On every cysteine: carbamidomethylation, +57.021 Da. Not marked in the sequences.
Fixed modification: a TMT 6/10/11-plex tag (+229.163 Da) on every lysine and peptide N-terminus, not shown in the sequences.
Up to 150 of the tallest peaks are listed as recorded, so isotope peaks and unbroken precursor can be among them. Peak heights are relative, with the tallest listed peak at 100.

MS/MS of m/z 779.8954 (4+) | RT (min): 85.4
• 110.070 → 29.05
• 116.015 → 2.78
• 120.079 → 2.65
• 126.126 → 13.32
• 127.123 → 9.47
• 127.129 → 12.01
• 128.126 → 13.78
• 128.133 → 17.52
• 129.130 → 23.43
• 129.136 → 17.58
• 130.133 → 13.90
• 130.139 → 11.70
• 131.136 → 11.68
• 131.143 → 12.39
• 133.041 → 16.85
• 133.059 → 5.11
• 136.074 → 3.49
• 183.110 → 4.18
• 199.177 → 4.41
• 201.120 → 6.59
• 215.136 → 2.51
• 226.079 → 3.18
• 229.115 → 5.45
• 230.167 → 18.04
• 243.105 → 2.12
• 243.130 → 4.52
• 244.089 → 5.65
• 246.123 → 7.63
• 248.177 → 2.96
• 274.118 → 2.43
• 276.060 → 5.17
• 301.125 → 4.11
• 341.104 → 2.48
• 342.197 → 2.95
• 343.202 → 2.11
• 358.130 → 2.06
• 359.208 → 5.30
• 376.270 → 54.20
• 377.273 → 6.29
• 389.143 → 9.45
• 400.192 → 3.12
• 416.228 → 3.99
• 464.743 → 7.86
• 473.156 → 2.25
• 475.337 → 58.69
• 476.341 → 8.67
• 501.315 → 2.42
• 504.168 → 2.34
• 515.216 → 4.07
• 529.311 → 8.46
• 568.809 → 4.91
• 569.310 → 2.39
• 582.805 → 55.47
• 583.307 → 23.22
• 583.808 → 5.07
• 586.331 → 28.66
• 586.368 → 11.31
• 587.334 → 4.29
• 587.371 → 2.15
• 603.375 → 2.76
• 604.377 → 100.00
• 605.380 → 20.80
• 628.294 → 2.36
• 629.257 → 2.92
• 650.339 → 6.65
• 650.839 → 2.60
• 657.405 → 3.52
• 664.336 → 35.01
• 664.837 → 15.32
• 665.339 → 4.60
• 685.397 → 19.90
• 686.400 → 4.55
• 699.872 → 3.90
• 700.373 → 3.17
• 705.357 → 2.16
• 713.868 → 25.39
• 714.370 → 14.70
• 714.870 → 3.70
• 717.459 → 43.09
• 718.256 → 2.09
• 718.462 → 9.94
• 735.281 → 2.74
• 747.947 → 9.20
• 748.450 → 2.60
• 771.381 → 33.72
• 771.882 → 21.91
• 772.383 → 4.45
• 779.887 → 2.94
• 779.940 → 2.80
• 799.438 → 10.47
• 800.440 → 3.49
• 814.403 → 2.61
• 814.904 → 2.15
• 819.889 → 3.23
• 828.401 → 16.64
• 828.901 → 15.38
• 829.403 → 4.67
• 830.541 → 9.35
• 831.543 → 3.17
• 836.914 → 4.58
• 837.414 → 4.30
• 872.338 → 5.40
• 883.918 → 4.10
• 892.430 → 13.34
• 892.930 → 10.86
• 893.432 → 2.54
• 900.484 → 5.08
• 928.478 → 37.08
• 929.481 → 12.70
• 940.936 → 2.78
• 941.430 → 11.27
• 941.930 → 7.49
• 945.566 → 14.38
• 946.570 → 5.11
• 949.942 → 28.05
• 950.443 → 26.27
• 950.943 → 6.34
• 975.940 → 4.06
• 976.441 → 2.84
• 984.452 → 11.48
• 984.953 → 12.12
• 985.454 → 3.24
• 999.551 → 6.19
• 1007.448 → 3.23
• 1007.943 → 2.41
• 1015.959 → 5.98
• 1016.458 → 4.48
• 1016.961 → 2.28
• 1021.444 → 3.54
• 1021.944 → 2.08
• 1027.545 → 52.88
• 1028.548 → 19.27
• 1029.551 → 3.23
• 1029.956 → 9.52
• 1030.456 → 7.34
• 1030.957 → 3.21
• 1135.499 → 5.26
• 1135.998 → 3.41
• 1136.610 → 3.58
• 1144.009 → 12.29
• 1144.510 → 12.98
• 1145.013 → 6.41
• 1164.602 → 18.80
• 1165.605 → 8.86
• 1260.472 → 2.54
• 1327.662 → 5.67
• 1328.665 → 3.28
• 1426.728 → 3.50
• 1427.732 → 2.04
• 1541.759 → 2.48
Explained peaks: 376.270 y1 +K; 475.337 y2 +V; 604.377 y3 +E; 717.459 y4 +I; 830.541 y5 +L; 945.566 y6 +D; 359.208 b1 +E; 416.228 b2 +G; 529.311 b3 +L; 586.331 b4 +G; 685.397 b5 +V; 799.438 b6 +N; 928.478 b7 +E; 1027.545 b8 +V; 1164.602 b9 +H; 582.805 b9 2+; 1327.662 b10 +Y; 664.336 b10 2+; 1426.728 b11 +V; 713.868 b11 2+; 1541.759 b12 +D; 771.381 b12 2+; 828.401 b13 2+ +N; 892.430 b14 2+ +Q; 949.942 b15 2+ +D; 1029.956 b16 2+ +C; 1144.009 b18 2+ +ID; 586.368 y3-H2O; 836.914 y12-H2O 2+; 705.357 b11-NH3 2+; 819.889 b13-NH3 2+; 883.918 b14-NH3 2+; 940.936 b15-H2O 2+; 941.430 b15-NH3 2+; 1021.444 b16-NH3 2+; 1135.499 b18-NH3 2+; 501.315 a3; 657.405 a5; 900.484 a7; 999.551 a8; 1136.610 a9; 779.887 precursor 4+; 201.120 int EV-CO; 215.136 int IE-CO; 226.079 int NE-H2O; 229.115 int EV; 243.105 int NQ; 243.130 int IE; 244.089 int NE; 246.123 int CI-CO; 274.118 int CI; 276.060 int DC; 301.125 int HY; 342.197 int IDL; 358.130 int DNQ; 389.143 int DCI; 400.192 int VHY; 473.156 int DNQD; 504.168 int DCID; 515.216 int HYVD; 110.070 immonium H; 133.041 immonium C(cam); 136.074 immonium Y; 230.167 cleaved tag; 126.126 tag reporter; 127.123 tag reporter; 127.129 tag reporter; 128.126 tag reporter; 128.133 tag reporter; 129.130 tag reporter; 129.136 tag reporter; 130.133 tag reporter; 130.139 tag reporter; 131.136 tag reporter; 131.143 tag reporter; 377.273 y1 M+1; 476.341 y2 M+1; 583.307 b9 2+ M+1; 583.808 b9 2+ M+2; 587.334 b4 M+1; 587.371 y3-H2O M+1; 605.380 y3 M+1; 664.837 b10 2+ M+1; 665.339 b10 2+ M+2; 686.400 b5 M+1; 714.370 b11 2+ M+1; 714.870 b11 2+ M+2; 718.462 y4 M+1; 771.882 b12 2+ M+1; 772.383 b12 2+ M+2; 800.440 b6 M+1; 828.901 b13 2+ M+1; 829.403 b13 2+ M+2; 831.543 y5 M+1; 837.414 y12-H2O 2+ M+1; 892.930 b14 2+ M+1; 893.432 b14 2+ M+2; 929.481 b7 M+1; 941.930 b15-NH3 2+ M+1; 946.570 y6 M+1; 950.443 b15 2+ M+1; 950.943 b15 2+ M+2; 1021.944 b16-NH3 2+ M+1; 1028.548 b8 M+1; 1029.551 b8 M+2; 1030.456 b16 2+ M+1; 1030.957 b16 2+ M+2; 1135.998 b18-NH3 2+ M+1; 1144.510 b18 2+ M+1; 1145.013 b18 2+ M+2; 1165.605 b9 M+1; 1328.665 b10 M+1; 1427.732 b11 M+1
Possible peptides:
1. EGLGVNEVHYVDNQDCIDLIEVK (0.99)
PTMs: only the fixed ones; Formula: C130[13C]8H220N32[15N]2O45S; Calculated mass: 3115.5902 Da; Error: -12.1 ppm; Explained intensity: 90%; Bond coverage: 22 of 22; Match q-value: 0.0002; Source protein: Unconventional myosin-VI (Myo6, Q64331); Measured neutral mass: 3115.552 Da; Order not fixed by the main ion series: none

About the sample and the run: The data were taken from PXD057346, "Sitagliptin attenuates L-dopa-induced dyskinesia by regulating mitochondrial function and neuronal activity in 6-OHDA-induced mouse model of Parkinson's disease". The analysed material came from Mus musculus. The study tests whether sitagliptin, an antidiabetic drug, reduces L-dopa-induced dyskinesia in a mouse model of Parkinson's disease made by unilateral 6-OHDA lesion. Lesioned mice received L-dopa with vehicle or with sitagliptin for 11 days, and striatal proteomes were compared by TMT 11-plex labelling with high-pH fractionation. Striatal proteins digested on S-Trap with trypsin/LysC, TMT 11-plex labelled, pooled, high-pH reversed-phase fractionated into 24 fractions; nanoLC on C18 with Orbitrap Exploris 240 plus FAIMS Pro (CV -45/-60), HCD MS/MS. Recorded for this sample: run type: fraction series; material: striatum; mixed conditions: vehicle + L-dopa and sitagliptin + L-dopa; fraction: fraction 07. The protease used was trypsin. Mass spectrometer: Orbitrap Exploris 240. Fragmentation method: HCD.